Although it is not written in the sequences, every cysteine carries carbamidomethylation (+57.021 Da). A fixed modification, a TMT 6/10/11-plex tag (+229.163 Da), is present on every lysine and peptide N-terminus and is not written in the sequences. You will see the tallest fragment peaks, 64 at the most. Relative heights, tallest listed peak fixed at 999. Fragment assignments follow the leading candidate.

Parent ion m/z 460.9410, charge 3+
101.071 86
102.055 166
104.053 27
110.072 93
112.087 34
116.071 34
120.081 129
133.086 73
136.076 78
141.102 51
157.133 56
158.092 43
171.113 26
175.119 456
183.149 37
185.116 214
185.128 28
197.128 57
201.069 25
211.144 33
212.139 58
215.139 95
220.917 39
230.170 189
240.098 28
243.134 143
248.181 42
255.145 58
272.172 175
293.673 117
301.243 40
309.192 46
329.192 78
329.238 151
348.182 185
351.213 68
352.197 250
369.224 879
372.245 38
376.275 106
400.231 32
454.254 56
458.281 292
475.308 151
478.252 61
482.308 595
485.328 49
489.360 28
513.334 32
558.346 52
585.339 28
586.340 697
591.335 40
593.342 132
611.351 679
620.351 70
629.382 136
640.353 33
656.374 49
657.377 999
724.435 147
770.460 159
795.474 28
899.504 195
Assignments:
657.377	b4
369.224	y3
586.340	b3
611.351	y5
482.308	y4
175.119	y1
458.281	b2
352.197	y3-NH3
185.116	y3²⁺
899.504	b6
230.170	intact tag
272.172	y2
102.055	imm(E)
770.460	b5
329.238	b1
724.435	y6
243.134	internal-LE
629.382	a4
593.342	y5-H2O
215.139	internal-LE-CO
101.071	imm(Q)
351.213	y3-H2O
255.145	y2-NH3
157.133	internal-AL-CO
558.346	a3
158.092	y1-NH3
301.243	a1
183.149	internal-LP-CO
112.087	imm(R-NH3)
211.144	internal-LP
640.353	b4-NH3
795.474	y7
185.128	internal-AL
Shortlist:
* VEQALELPPR (confident)
PTMs: only the fixed ones; Formula: C59[13C]4H106N15[15N]O18; Calculated monoisotopic mass: 1379.7976 Da; Error: +2.6 ppm; Intensity explained: 79%; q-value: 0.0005; Source protein: Malate synthase G (glcB, A0ABX6NK01); Position in protein: 415-424; Organism: Oceanidesulfovibrio marinus

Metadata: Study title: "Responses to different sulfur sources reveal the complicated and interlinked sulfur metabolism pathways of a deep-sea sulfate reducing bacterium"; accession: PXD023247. Sample source (organism): Oceanidesulfovibrio marinus. Conditions of this sample: run type: fraction series; strain: CS1; material: cells. The digesting enzyme was trypsin. MS/MS on Q Exactive Plus, fragmentation by HCD.